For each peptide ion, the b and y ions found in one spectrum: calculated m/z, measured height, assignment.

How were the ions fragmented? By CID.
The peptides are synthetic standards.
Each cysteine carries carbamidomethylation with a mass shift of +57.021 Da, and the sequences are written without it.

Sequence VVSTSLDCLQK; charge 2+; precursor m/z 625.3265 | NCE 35
199.144   140 <b(2)>
275.171   40 <y(2)>
286.176   60 <b(3)>
387.224   20 <b(4)>
388.255   40 <y(3)>
432.218   10 <y(7)++>
474.256   60 <b(5)>
482.742   10 <y(8)++>
526.258   400 <y(9)++>
548.286   130 <y(4)>
575.792   60 <y(10)++>
587.340   90 <b(6)>
663.313   410 <y(5)>
702.367   70 <b(7)>
776.397   320 <y(6)>
862.398   20 <b(8)>
863.429   330 <y(7)>
964.477   180 <y(8)>
975.482   40 <b(9)>
1051.509   1000 <y(9)>
1103.540   140 <b(10)>
1150.577   10 <y(10)>

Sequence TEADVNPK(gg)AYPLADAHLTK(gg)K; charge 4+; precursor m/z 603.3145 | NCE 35
231.098   60 <b(2)>
302.135   10 <b(3)>
370.724   20 <y(5)++>
403.231   30 <y(10)+++>
406.243   60 <y(6)++>
417.162   20 <b(4)>
457.586   20 <y(11)+++>
485.235   20 <b(8)++>
490.298   20 <y(3)>
499.275   30 <y(8)++>
516.230   30 <b(5)>
555.817   20 <y(9)++>
561.977   20 <y(13)+++>
594.328   480 <y(14)+++>
630.273   40 <b(6)>
632.343   90 <y(15)+++>
665.365   110 <y(16)+++>
685.875   70 <y(11)++>
703.708   70 <y(17)+++>
721.394   230 <y(12)++>
727.326   1000 <b(7)>
740.441   20 <y(5)>
742.873   10 <b(13)++>
755.382   10 <b(19)+++>
770.401   30 <y(19)+++>
800.386   10 <b(14)++>
811.478   10 <y(6)>
890.989   90 <y(14)++>
926.505   10 <y(7)>
997.543   10 <y(8)>

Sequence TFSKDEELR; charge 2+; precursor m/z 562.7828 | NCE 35
175.119   50 <y(1)>
249.123   150 <b(2)>
288.203   560 <y(2)>
331.161   20 <y(5)++>
336.155   60 <b(3)>
395.209   120 <y(6)++>
417.246   120 <y(3)>
438.725   750 <y(7)++>
464.250   40 <b(4)>
512.259   200 <y(8)++>
546.288   320 <y(4)>
579.277   120 <b(5)>
661.315   690 <y(5)>
708.320   60 <b(6)>
789.410   270 <y(6)>
837.362   400 <b(7)>
876.442   1000 <y(7)>
950.447   60 <b(8)>

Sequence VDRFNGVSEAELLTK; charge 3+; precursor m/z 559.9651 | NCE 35
215.103   40 <b(2)>
248.160   140 <y(2)>
259.640   20 <b(4)++>
302.189   30 <y(5)++>
316.661   20 <b(5)++>
337.708   50 <y(6)++>
345.172   60 <b(6)++>
361.245   110 <y(3)>
371.204   50 <b(3)>
394.706   390 <b(7)++>
402.229   60 <y(7)++>
438.222   140 <b(8)++>
445.745   1000 <y(8)++>
474.329   170 <y(4)>
495.279   100 <y(9)++>
502.743   380 <b(9)++>
518.272   90 <b(4)>
523.790   80 <y(10)++>
538.262   350 <b(10)++>
580.812   30 <y(11)++>
602.783   80 <b(11)++>
603.371   350 <y(5)>
632.315   90 <b(5)>
654.346   80 <y(12)++>
659.325   150 <b(12)++>
674.408   670 <y(6)>
689.337   310 <b(6)>
715.867   210 <b(13)++>
732.396   80 <y(13)++>
766.391   100 <b(14)++>
788.405   550 <b(7)>
803.451   190 <y(7)>
875.437   70 <b(8)>
890.483   970 <y(8)>
989.551   20 <y(9)>
1004.480   20 <b(9)>

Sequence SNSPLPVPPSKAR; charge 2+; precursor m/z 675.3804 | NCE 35
202.082   20 <b(2)>
246.156   20 <y(2)>
289.114   30 <b(3)>
328.198   170 <y(6)++>
374.251   10 <y(3)>
377.732   10 <y(7)++>
386.167   20 <b(4)>
426.259   210 <y(8)++>
461.283   10 <y(4)>
482.801   50 <y(9)++>
499.251   100 <b(5)>
531.327   350 <y(10)++>
558.336   60 <y(5)>
574.843   280 <y(11)++>
596.304   20 <b(6)>
631.864   50 <y(12)++>
655.389   1000 <y(6)>
695.372   70 <b(7)>
754.457   40 <y(7)>
792.425   10 <b(8)>
851.510   930 <y(8)>
964.594   40 <y(9)>
1061.647   140 <y(10)>
1175.642   30 <b(12)>

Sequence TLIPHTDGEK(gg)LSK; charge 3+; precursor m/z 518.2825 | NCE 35
215.139   120 <b(2)>
328.223   30 <b(3)>
496.256   20 <y(8)++>
564.786   120 <y(9)++>
603.809   50 <b(10)++>
613.312   550 <y(10)++>
660.351   50 <b(11)++>
669.854   1000 <y(11)++>
726.396   30 <y(12)++>
775.431   10 <y(6)>

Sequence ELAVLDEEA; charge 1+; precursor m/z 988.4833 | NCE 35
348.140   10 <y(3)>
413.239   40 <b(4)>
463.167   30 <y(4)>
526.324   150 <b(5)>
576.251   190 <y(5)>
641.350   130 <b(6)>
675.320   170 <y(6)>
746.357   130 <y(7)>
770.393   350 <b(7)>
859.441   10 <y(8)>
899.436   1000 <b(8)>

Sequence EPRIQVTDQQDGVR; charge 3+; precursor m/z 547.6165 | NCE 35
175.119   263 <y(1)>
274.187   53 <y(2)>
287.651   79 <y(5)++>
331.209   421 <y(3)>
351.680   237 <y(6)++>
362.211   53 <b(6)++>
409.194   447 <y(7)++>
412.735   79 <b(7)++>
446.236   1000 <y(4)>
459.717   974 <y(8)++>
470.248   184 <b(8)++>
496.288   26 <b(4)>
509.252   211 <y(9)++>
534.278   158 <b(9)++>
573.281   53 <y(10)++>
574.294   895 <y(5)>
598.307   158 <b(10)++>
624.346   26 <b(5)>
655.820   26 <b(11)++>
684.331   26 <b(12)++>
702.353   658 <y(6)>
707.873   79 <y(12)++>
723.415   79 <b(6)>
733.865   158 <b(13)++>
817.380   895 <y(7)>
918.428   553 <y(8)>
1017.496   79 <y(9)>

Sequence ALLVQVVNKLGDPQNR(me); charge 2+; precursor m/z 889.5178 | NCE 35
298.213   30 <b(3)>
303.178   20 <y(2)>
397.281   40 <b(4)>
431.236   30 <y(3)>
525.340   40 <b(5)>
528.289   1000 <y(4)>
577.817   30 <y(10)++>
624.408   60 <b(6)>
627.352   30 <y(11)++>
643.316   60 <y(5)>
674.403   40 <b(13)++>
691.381   80 <y(12)++>
700.337   170 <y(6)>
723.476   60 <b(7)>
738.433   30 <b(14)++>
740.915   60 <y(13)++>
795.454   10 <b(15)++>
797.457   50 <y(14)++>
813.421   150 <y(7)>
837.519   30 <b(8)>
853.999   80 <y(15)++>
941.516   50 <y(8)>
965.614   50 <b(9)>
1055.559   130 <y(9)>
1078.698   170 <b(10)>
1135.720   50 <b(11)>
1154.628   140 <y(10)>
1250.747   870 <b(12)>
1253.696   70 <y(11)>
1381.755   50 <y(12)>
1480.823   30 <y(13)>
1589.901   30 <b(15)>

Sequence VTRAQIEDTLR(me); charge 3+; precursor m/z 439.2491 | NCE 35
189.135   100 <y(1)>
201.123   50 <b(2)>
202.137   20 <y(3)++>
214.634   10 <b(4)++>
259.650   20 <y(4)++>
278.664   160 <b(5)++>
302.219   100 <y(2)>
324.172   60 <y(5)++>
335.206   230 <b(6)++>
357.224   40 <b(3)>
380.714   150 <y(6)++>
399.727   400 <b(7)++>
403.266   160 <y(3)>
428.262   40 <b(4)>
457.241   130 <b(8)++>
480.261   10 <y(8)++>
507.764   70 <b(9)++>
518.293   1000 <y(4)>
556.320   300 <b(5)>
558.312   330 <y(9)++>
608.836   490 <y(10)++>
647.336   450 <y(5)>
669.404   180 <b(6)>
760.420   80 <y(6)>
798.447   20 <b(7)>

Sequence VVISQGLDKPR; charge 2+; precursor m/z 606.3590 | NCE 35
175.119   30 <y(1)>
199.144   120 <b(2)>
272.172   140 <y(2)>
312.228   50 <b(3)>
343.203   20 <y(6)++>
399.260   60 <b(4)>
400.267   830 <y(3)>
407.233   50 <y(7)++>
450.749   420 <y(8)++>
507.291   1000 <y(9)++>
515.294   150 <y(4)>
519.303   20 <b(10)++>
527.319   50 <b(5)>
556.825   280 <y(10)++>
584.340   80 <b(6)>
628.378   100 <y(5)>
685.399   570 <y(6)>
697.424   50 <b(7)>
812.451   390 <b(8)>
813.458   290 <y(7)>
900.490   600 <y(8)>
940.546   40 <b(9)>
1013.574   380 <y(9)>
1037.599   20 <b(10)>

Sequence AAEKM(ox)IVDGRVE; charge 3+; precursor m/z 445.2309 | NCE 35
143.081   20 <b(2)>
288.143   70 <y(5)++>
330.673   120 <b(6)++>
337.677   80 <y(6)++>
380.207   570 <b(7)++>
437.721   40 <b(8)++>
460.251   90 <y(4)>
531.784   50 <y(9)++>
547.254   20 <b(5)>
575.278   1000 <y(5)>
593.816   30 <b(11)++>
596.306   240 <y(10)++>
631.824   30 <y(11)++>
660.339   320 <b(6)>
674.347   60 <y(6)>
759.407   30 <b(7)>